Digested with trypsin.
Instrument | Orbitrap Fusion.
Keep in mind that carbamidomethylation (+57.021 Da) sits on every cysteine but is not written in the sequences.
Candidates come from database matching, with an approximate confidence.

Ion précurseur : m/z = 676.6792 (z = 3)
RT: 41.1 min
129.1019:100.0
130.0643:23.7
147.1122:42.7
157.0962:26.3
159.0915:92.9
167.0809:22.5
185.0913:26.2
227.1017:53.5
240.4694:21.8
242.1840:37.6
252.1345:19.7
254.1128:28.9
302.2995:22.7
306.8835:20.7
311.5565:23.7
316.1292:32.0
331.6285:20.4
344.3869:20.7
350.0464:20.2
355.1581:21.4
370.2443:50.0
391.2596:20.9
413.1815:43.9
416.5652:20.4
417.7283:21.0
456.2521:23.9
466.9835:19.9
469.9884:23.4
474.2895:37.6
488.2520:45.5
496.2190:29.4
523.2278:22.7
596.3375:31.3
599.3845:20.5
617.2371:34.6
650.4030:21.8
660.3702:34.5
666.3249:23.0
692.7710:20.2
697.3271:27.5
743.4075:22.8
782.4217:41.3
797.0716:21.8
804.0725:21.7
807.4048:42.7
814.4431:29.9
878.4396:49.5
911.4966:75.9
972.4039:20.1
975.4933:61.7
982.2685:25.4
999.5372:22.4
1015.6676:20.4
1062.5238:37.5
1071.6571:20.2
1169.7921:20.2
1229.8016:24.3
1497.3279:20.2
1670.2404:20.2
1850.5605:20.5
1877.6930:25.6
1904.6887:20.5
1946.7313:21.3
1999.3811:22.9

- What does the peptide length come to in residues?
  17 residues long.

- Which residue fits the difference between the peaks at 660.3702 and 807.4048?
  Gap: 147.0346 | Match: methionine (M) with oxidation | Residue mass: 147.0354

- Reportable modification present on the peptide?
  Yes, it is modified: oxidation on M12.

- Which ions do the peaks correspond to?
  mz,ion
147.1122,y1+ +K
474.2895,y4+ +DLV
660.3702,y5+ +W
807.4048,y6+ +M(+15.99)
878.4396,y7+ +A
975.4933,y8+ +P
488.2520,y8++
1062.5238,y9+ +S
242.1840,b2+ +IK
370.2443,b3+ +Q
596.3375,b5+ +PE
782.4217,b6+ +W
129.1019,y1-H2O+
743.4075,y6-CH4SO+
814.4431,y7-CH4SO+
911.4966,y8-CH4SO+
456.2521,y8-CH4SO++
316.1292,PAM(+15.99) internal
355.1581,QPE internal
413.1815,PEW internal
617.2371,PAM(+15.99)WD internal
159.0915,immonium W

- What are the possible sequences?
  1) IKQPEWPSSPAM(+15.99)WDLVK | firm, 99%

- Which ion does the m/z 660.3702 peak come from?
  That peak, m/z 660.3702, is y5+: the last 5 residues (WDLVK), charge 1+.